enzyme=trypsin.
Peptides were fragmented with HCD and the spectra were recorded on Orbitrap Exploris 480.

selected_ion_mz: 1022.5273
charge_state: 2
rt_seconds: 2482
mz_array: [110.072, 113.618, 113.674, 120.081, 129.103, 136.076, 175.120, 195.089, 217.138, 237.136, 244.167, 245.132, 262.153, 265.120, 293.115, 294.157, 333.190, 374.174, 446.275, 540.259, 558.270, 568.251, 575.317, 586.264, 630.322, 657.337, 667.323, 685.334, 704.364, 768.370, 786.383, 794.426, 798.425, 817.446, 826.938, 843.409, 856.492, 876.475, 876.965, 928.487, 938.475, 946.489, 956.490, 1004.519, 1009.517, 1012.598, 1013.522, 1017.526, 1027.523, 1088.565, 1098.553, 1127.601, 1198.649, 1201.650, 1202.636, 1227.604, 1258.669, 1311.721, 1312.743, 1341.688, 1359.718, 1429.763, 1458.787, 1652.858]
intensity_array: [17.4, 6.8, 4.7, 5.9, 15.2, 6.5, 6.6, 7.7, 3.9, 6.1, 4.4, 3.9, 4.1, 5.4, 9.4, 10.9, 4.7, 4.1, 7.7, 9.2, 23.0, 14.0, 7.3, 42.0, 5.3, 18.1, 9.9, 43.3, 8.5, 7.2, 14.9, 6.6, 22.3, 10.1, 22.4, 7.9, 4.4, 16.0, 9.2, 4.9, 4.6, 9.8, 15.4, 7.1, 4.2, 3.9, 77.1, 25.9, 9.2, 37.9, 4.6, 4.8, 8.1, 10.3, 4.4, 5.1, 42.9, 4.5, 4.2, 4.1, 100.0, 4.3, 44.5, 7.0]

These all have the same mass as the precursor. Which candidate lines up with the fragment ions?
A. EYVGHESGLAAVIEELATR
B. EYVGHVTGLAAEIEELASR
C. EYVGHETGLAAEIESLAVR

The answer is B. In terms of matched b and y ions, the counts are 8 for A, 27 for B and 8 for C.

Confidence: 0.99
Peak identities: 110.072 Imm-H, 136.076 Imm-Y, 175.120 y_1, 195.089 internal GH, 237.136 internal HV, 262.153 y_2, 265.120 a_2, 293.115 b_2, 294.157 internal VGH, 333.190 y_3, 374.174 b_3-H2O, 446.275 y_4, 558.270 a_5, 568.251 b_5-H2O, 575.317 y_5, 586.264 b_5, 657.337 a_6, 667.323 b_6-H2O, 685.334 b_6, 704.364 y_6, 768.370 b_7-H2O, 786.383 b_7, 798.425 y_15^2, 817.446 y_7, 826.938 y_16^2, 843.409 b_8, 876.475 y_17^2, 928.487 a_9, 938.475 b_9-H2O, 946.489 y_8, 956.490 b_9, 1009.517 b_10-H2O, 1013.522 parent-H2O^2, 1017.526 y_9, 1027.523 b_10, 1088.565 y_10, 1098.553 b_11, 1201.650 y_11, 1227.604 b_12, 1258.669 y_12, 1359.718 y_13, 1458.787 y_14, 1652.858 y_16